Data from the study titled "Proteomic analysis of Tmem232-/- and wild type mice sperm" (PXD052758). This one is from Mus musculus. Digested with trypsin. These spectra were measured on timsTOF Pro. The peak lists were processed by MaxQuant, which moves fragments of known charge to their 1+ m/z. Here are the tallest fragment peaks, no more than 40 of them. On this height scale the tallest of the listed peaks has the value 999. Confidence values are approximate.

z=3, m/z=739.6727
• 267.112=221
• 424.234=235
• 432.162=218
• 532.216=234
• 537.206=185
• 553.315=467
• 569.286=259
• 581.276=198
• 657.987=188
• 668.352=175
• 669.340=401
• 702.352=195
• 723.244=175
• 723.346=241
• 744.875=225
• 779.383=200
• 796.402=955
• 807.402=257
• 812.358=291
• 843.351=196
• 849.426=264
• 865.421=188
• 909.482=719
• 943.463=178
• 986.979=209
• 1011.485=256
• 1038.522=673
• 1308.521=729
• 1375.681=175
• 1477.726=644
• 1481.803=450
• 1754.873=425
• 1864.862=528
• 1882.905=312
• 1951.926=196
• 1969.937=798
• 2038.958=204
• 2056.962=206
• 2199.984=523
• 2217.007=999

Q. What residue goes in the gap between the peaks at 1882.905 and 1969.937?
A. Observed 87.032, residue mass 87.032, matched to serine (S).

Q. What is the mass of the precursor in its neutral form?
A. A neutral mass of 2215.996 Da follows from (m/z − 1.00728) × 3.

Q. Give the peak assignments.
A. y4 = 553.315, y5 = 668.352, y12^2+ = 744.875, y6-NH3 = 779.383, y6 = 796.402, y7 = 909.482, y8 = 1038.522, b12 = 1308.521, y11 = 1375.681, y16-H2O = 1864.862, y16 = 1882.905, y17-H2O = 1951.926, y17 = 1969.937, y18-H2O = 2038.958, y18 = 2056.962, precursor = 2217.007

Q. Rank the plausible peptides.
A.
1) C[Carbamidomethyl]SSEGAHLEHAELQDQLHR - 99%